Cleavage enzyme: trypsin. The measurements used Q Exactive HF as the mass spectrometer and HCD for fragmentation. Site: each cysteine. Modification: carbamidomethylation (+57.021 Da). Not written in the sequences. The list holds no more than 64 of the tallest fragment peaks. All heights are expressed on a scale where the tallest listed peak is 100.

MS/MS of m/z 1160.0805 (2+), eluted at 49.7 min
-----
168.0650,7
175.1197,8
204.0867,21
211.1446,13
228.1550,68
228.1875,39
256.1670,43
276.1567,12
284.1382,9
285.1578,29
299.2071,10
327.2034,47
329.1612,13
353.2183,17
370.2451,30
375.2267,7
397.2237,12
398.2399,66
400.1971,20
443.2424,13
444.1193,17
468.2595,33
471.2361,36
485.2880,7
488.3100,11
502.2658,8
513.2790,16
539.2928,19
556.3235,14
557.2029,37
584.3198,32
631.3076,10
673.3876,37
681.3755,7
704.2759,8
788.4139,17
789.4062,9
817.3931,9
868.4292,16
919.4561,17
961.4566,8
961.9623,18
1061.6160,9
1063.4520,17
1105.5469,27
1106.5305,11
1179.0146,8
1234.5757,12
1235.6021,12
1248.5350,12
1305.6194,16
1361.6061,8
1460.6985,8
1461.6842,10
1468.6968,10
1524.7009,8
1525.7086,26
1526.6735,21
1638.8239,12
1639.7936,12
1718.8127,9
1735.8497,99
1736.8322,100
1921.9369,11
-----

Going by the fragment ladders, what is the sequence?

With a charge of 2+, the precursor at m/z 1160.0805 amounts to 2318.146 Da as a neutral molecule.

y series, reading in from the C-terminus, initial value water plus a proton (19.018):
y2 276.1567: +257.1389 = possibly E + K, or R + T
y3 375.2267: +99.0700 = V
y4 488.3100: +113.0833 = L/I
y6 673.3876: +185.0776 = possibly A + N, or G + Q
y7 788.4139: +115.0263 = D
y8 919.4561: +131.0422 = M
y9 1105.5469: +186.0908 = W
y10 1234.5757: +129.0288 = E
y11 1305.6194: +71.0437 = A
y12 1468.6968: +163.0774 = Y
y13 1525.7086: +57.0118 = G
y15 1735.8497: +210.1411 = possibly L/I + P
y16 1921.9369: +186.0872 = W
The whole peptide (MH+) lies 397.22 above the last y ion, matching a gap of unknown composition

Stepping through the b ions from the N-terminus, beginning from a proton (1.007):
b ion 256.1670: +255.1597 = possibly R + V
b ion 327.2034: +71.0364 = A
b ion 398.2399: +71.0365 = A
b ion 584.3198: +186.0799 = W
b ion 681.3755: +97.0557 = P

b 681.3755 plus y 1525.7086 differs from the neutral mass plus two protons by 113.08 = L/I

What the steps support is {255.1597}AAWPLGYAEWMD{185.0776}LV{257.1389}; they leave the rest open. I and L are not distinguished.

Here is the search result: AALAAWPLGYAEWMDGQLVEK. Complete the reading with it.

Gap 255.1597 -> AAL (255.158)
Gap 185.0776 -> GQ (185.080)
Gap 257.1389 -> EK (257.138)
Its calculated mass is 2318.141 Da, and the precursor gives 2318.146.

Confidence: 99%
Peaks accounted for:
276.1567  y2
375.2267  y3
488.3100  y4
673.3876  y6
788.4139  y7
919.4561  y8
1105.5469  y9
1234.5757  y10
1305.6194  y11
1468.6968  y12
1525.7086  y13
1735.8497  y15
868.4292  y15++
1921.9369  y16
961.4566  y16++
256.1670  b3
327.2034  b4
398.2399  b5
584.3198  b6
681.3755  b7
1718.8127  y15-NH3
299.2071  a4
370.2451  a5
556.3235  a6
329.1612  internal AAW
397.2237  internal WPL
468.2595  internal AWPL
502.2658  internal PLGYA
631.3076  internal PLGYAE